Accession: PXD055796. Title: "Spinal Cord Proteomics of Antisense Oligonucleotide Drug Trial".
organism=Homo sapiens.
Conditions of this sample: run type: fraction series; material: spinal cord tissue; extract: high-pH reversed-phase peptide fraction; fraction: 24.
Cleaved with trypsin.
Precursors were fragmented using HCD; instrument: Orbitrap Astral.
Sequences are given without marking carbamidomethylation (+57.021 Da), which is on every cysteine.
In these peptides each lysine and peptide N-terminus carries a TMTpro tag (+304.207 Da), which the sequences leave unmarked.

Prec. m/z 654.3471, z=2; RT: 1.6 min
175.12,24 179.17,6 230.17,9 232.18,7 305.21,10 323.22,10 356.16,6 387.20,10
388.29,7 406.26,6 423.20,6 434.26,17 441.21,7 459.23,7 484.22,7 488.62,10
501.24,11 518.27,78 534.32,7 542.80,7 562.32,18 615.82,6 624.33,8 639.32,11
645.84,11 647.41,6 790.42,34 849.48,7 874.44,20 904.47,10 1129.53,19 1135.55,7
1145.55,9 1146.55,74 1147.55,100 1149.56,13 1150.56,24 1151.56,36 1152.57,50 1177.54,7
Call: EQIDNQTR (prob. 98%)
Formula: C47[13C]7H91N15[15N]2O20; Matched intensity: 36%; Backbone bonds with an ion: 5 of 7; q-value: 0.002; Residues the ladder does not order: I3-D4, Q6-T7
Fragment ions:
175.12: y1
518.27: y4
874.44: y7
434.26: b1
562.32: b2
790.42: b4
904.47: b5
387.20: y3-NH3
501.24: y4-NH3
406.26: a1
534.32: a2
647.41: a3
645.84: p-NH3^2
305.21: whole tag